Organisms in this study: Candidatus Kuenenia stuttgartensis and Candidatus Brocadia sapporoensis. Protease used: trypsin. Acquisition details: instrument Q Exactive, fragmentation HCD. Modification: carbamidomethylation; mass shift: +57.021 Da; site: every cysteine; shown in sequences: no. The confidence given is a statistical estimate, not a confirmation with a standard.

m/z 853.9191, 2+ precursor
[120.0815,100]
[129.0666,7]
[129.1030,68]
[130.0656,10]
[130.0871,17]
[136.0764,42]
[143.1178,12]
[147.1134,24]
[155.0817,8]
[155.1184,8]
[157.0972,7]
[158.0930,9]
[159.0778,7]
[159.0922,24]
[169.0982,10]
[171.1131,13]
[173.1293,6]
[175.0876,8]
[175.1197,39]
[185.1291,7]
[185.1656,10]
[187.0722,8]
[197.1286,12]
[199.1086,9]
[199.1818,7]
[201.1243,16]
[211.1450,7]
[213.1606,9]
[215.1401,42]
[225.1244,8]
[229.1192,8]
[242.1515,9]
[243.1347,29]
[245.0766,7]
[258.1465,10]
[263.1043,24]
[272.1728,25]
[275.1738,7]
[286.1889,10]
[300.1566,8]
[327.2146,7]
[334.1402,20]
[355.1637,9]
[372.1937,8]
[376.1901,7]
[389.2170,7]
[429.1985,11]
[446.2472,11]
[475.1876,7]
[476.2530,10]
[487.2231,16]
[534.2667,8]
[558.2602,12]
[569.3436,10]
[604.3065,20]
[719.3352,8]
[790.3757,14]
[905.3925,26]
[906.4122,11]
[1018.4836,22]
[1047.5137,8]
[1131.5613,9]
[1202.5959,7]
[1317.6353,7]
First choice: ELFDALIDADQSNQK (prob. 99%)
PTMs: none
Calculated monoisotopic mass: 1705.8159 Da
Precursor error: +4.5 ppm
Cleavages seen: 13 of 14
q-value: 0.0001
Protein match: Pyruvate:ferredoxin (Flavodoxin) oxidoreductase (nifJ, Q1Q552)
Position in protein: 927-941
Organism: Kuenenia stuttgartiensis
Order not shown by the fragments: E1-L2
Marked peaks:
[120.0815,100] "F immonium"
[129.0666,7] "unknown"
[129.1030,68] "y1-H2O"
[130.0656,10] "unknown"
[130.0871,17] "y1-NH3"
[136.0764,42] "unknown"
[143.1178,12] "unknown"
[147.1134,24] "y1"
[155.0817,8] "unknown"
[155.1184,8] "unknown"
[157.0972,7] "unknown"
[158.0930,9] "unknown"
[159.0778,7] "internal DA-CO"
[159.0922,24] "unknown"
[169.0982,10] "unknown"
[171.1131,13] "unknown"
[173.1293,6] "unknown"
[175.0876,8] "unknown"
[175.1197,39] "unknown"
[185.1291,7] "internal AL"
[185.1656,10] "unknown"
[187.0722,8] "internal DA"
[197.1286,12] "unknown"
[199.1086,9] "unknown"
[199.1818,7] "unknown"
[201.1243,16] "internal ID-CO"
[211.1450,7] "unknown"
[213.1606,9] "unknown"
[215.1401,42] "a2"
[225.1244,8] "b2-H2O"
[229.1192,8] "internal ID"
[242.1515,9] "unknown"
[243.1347,29] "b2"
[245.0766,7] "unknown"
[258.1465,10] "y2-NH3"
[263.1043,24] "internal FD"
[272.1728,25] "unknown"
[275.1738,7] "y2"
[286.1889,10] "unknown"
[300.1566,8] "internal DAL"
[327.2146,7] "unknown"
[334.1402,20] "internal FDA"
[355.1637,9] "unknown"
[372.1937,8] "b3-H2O"
[376.1901,7] "internal LFD"
[389.2170,7] "y3"
[429.1985,11] "unknown"
[446.2472,11] "unknown"
[475.1876,7] "unknown"
[476.2530,10] "y4"
[487.2231,16] "b4-H2O"
[534.2667,8] "unknown"
[558.2602,12] "b5-H2O"
[569.3436,10] "unknown"
[604.3065,20] "y5"
[719.3352,8] "y6"
[790.3757,14] "y7"
[905.3925,26] "y8"
[906.4122,11] "unknown"
[1018.4836,22] "y9"
[1047.5137,8] "unknown"
[1131.5613,9] "y10"
[1202.5959,7] "y11"
[1317.6353,7] "y12"